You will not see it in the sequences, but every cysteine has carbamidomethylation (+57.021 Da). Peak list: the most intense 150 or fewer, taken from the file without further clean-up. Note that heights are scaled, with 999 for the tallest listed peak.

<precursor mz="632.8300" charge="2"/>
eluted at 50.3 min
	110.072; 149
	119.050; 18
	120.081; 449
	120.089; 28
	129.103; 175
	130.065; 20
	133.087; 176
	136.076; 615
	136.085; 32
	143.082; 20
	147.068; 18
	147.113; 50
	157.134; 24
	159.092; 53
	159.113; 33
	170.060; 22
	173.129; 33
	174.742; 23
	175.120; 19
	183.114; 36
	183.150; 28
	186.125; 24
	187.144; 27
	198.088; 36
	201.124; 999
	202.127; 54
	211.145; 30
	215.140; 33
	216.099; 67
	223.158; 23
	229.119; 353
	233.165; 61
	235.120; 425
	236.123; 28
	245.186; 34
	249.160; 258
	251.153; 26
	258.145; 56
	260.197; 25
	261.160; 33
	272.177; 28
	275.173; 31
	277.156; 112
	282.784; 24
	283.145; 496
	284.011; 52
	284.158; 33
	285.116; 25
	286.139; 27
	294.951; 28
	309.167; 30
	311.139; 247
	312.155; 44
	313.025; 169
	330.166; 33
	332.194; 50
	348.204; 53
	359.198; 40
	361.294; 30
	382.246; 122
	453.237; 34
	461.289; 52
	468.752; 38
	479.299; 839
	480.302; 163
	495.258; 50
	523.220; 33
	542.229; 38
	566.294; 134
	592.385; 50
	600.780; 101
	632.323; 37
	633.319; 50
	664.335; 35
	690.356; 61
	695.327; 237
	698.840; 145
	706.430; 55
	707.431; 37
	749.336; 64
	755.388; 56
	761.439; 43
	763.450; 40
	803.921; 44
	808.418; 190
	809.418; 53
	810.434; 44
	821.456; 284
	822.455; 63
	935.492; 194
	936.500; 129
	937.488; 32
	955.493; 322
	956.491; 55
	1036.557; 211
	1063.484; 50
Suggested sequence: DLTNN(+0.98)NIPHLL [95%]
Mods: deamidation on N5
Monoisotopic mass: 1263.6459 Da
Share of listed intensity explained: 38%
Cleavages seen: 8 of 10
Protein: Cyclin-dependent kinase-like 5 (CDKL5, O76039)
Residues: 396-406
Species: Homo sapiens
Residues whose order the peaks leave open: D1-L2
Identified fragments: Imm-H (110.072), a2 (201.124), a2 isotope (202.127), b2 (229.119), y2 (245.186), b3-H2O (312.155), b3 (330.166), IPH internal (348.204), y3 (382.246), y4-H2O (461.289), y4 (479.299), y4 isotope (480.302), y5 (592.385), y6 (706.430), y6 isotope (707.431), y7 (821.456), y7 isotope (822.455), y8 (935.492), y8 isotope (936.500), y9 (1036.557)

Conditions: The sample originates from Homo sapiens. Precursors were fragmented using HCD.